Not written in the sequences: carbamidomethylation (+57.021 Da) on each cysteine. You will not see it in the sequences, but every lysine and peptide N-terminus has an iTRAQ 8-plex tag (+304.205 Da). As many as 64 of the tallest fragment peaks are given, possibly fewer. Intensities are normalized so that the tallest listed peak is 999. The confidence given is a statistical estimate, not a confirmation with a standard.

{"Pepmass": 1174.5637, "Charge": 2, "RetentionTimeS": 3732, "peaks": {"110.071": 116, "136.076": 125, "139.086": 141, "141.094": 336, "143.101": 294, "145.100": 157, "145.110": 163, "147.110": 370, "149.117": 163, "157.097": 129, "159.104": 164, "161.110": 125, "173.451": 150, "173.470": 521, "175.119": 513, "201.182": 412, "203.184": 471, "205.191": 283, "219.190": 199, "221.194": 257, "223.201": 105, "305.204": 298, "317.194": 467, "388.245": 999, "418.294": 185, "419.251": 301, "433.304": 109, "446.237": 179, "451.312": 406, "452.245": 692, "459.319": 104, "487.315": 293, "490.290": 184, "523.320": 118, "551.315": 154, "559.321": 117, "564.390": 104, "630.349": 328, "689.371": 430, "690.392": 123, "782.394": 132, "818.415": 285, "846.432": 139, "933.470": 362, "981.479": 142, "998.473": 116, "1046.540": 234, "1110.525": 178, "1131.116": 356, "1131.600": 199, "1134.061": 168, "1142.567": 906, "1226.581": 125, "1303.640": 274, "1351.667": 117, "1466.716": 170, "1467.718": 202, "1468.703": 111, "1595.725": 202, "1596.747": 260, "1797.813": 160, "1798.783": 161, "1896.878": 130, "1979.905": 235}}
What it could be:
  M(+15.99)VSDEYEQLSSEALEAAR [0.99]
Elemental formula: C91[13C]7H158N25[15N]O38S
Calculated monoisotopic mass: 2347.1156 Da
Precursor mass error: -1.2 ppm
Matched intensity: 40%
Bond coverage: 13 of 17
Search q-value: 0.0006
Precursor neutral mass: 2347.113 Da
Peak labels:
136.076 immonium Y
175.119 y1
317.194 y3
446.237 y4
452.245 b1
487.315 b2-CH4SO
523.320 a2
551.315 b2
559.321 y5
630.349 y6
818.415 b5-CH4SO
846.432 y8
933.470 y9
981.479 b6-CH4SO
1046.540 y10
1110.525 b7-CH4SO
1142.567 precursor-CH4SO²⁺
1303.640 y12
1351.667 b9-CH4SO
1466.716 y13
1467.718 y13 13C
1595.725 y14
1797.813 y16
1896.878 y17

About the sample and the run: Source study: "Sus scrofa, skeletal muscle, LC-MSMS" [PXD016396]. Organism(s): Sus scrofa domesticus. enzyme=trypsin. For these measurements the instrument was Orbitrap Fusion and fragmentation was done by HCD.